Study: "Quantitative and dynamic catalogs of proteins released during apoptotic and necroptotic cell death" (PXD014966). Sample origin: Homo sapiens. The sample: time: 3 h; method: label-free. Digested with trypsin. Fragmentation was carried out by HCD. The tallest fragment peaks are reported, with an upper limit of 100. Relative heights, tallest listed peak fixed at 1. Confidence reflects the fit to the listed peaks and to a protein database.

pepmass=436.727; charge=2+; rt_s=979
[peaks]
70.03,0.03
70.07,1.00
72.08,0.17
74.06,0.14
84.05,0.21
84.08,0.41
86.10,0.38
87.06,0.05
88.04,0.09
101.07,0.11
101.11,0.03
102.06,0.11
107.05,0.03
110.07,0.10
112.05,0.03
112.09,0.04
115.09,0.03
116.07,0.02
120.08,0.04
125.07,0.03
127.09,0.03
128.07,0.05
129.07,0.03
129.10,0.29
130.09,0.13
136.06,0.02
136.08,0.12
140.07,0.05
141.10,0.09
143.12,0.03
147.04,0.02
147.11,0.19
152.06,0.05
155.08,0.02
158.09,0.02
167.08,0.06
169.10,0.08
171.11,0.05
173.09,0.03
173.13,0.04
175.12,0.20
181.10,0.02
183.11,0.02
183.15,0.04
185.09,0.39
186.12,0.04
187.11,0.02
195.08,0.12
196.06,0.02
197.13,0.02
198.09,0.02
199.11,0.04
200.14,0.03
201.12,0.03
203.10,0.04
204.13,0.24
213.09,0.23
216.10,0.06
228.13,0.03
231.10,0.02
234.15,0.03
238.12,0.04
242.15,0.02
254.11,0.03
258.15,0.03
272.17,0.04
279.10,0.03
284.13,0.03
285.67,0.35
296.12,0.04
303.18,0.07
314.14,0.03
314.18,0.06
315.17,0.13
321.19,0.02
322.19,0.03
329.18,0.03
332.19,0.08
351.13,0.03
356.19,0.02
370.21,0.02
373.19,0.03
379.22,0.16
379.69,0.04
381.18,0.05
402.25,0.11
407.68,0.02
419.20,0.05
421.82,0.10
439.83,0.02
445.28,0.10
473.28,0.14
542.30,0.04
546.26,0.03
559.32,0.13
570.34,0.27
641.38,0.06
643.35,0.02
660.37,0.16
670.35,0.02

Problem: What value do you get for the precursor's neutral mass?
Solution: That works out to 871.439 Da: (m/z − 1.00728) × 2.

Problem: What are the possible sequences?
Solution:
1. DPTNLQGK | 98%

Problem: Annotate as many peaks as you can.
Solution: 147.11 y_1, 204.13 y_2, 332.19 y_3, 445.28 y_4, 559.32 y_5, 660.37 y_6, 379.22 y_7(2+), 213.09 b_2, 314.14 b_3, 129.10 y_1-18, 130.09 y_1-17, 186.12 y_2-18, 187.11 y_2-17, 314.18 y_3-18, 315.17 y_3-17, 542.30 y_5-17, 643.35 y_6-17, 370.21 y_7-18(2+), 195.08 b_2-18, 296.12 b_3-18, 88.04 a_1, 185.09 a_2, 171.11 internal PT-28, 181.10 internal PT-18, 198.09 internal TN-18, 199.11 internal PT, 200.14 internal NL-28, 216.10 internal TN, 228.13 internal NL, 242.15 internal LQ, 329.18 internal TNL, 356.19 internal NLQ, 70.07 imm P, 74.06 imm T, 84.05 imm Q-17, 84.08 imm K-17, 86.10 imm L/I, 87.06 imm N, 101.07 imm Q, 101.11 imm K

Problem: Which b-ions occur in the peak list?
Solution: b2 and b3.

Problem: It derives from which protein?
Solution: Spectrin alpha chain, non-erythrocytic 1 (SPTAN1, Q13813), residues 74 to 81; it is shared, with other genes numbering 1.

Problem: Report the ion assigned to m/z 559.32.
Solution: What appears at m/z 559.32 is y_5, namely the last 5 residues (NLQGK), charge 1+.

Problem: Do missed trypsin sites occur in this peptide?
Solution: None present.